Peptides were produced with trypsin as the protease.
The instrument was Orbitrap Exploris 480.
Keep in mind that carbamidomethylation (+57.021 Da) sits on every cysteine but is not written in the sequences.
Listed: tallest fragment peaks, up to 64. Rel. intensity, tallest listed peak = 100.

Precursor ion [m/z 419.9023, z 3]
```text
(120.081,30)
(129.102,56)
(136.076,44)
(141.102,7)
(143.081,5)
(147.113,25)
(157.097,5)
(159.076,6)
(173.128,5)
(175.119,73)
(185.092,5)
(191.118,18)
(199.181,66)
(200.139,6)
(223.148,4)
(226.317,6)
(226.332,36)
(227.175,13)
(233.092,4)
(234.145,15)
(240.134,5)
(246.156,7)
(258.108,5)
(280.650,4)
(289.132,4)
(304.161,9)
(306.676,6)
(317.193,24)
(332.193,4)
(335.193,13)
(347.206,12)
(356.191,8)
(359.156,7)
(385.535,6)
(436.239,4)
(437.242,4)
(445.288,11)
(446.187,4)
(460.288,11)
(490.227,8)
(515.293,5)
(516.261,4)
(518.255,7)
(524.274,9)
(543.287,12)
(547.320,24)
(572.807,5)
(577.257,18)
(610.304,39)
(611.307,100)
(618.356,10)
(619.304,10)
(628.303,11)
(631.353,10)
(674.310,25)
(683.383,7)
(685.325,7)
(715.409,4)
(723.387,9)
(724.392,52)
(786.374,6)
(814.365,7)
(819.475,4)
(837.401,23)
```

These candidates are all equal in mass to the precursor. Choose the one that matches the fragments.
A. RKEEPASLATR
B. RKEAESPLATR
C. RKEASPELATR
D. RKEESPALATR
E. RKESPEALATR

RKEEPASLATR, choice A. Tally of matched b and y ions: 8 for A, 3 for B, 4 for C, 5 for D and 3 for E.

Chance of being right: 0.99
Peaks accounted for:
175.12  y1
347.21  y3
356.19  b6++
460.29  y4
515.29  a4
543.29  b4
547.32  y5
618.36  y6
715.41  y7
Probable second peptide in the scan: ILSSTTSK, charge 2, m/z 418.74; its peaks: y1 147.11, b2 227.18, y2 234.15, y3 335.19, y4 436.24, y6 610.30, y7 723.39